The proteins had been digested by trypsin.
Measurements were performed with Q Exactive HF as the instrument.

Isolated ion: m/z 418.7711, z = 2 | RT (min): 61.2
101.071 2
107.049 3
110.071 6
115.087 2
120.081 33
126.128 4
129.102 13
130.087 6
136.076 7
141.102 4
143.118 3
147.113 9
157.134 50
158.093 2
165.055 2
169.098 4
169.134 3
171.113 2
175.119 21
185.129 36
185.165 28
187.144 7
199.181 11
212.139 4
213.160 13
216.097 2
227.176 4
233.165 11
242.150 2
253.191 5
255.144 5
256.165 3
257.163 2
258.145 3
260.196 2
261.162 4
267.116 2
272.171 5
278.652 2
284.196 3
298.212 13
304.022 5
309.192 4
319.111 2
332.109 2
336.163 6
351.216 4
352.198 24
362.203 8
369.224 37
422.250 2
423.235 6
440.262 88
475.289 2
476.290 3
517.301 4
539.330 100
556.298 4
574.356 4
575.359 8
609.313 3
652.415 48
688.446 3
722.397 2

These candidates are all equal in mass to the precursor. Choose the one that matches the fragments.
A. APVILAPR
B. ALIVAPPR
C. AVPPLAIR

Candidate B: ALIVAPPR. In terms of matched b and y ions, the counts are 3 for A, 8 for B and 2 for C.

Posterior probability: 99%
Labelled peaks: y5 at 539.330, y4 at 440.262, a2 at 157.134, y6 at 652.415, y3 at 369.224, b2 at 185.129, internal IV-CO at 185.165, y3-NH3 at 352.198, y1 at 175.119, b3 at 298.212, internal IV at 213.160, internal LI-CO at 199.181, y4-NH3 at 423.235, y2-NH3 at 255.144, y2 at 272.171, internal AP at 169.098, internal AP-CO at 141.102, y3-H2O at 351.216, internal LI at 227.176, internal IVA at 284.196, internal VA-CO at 143.118, internal VA at 171.113, y4-H2O at 422.250, y1-NH3 at 158.093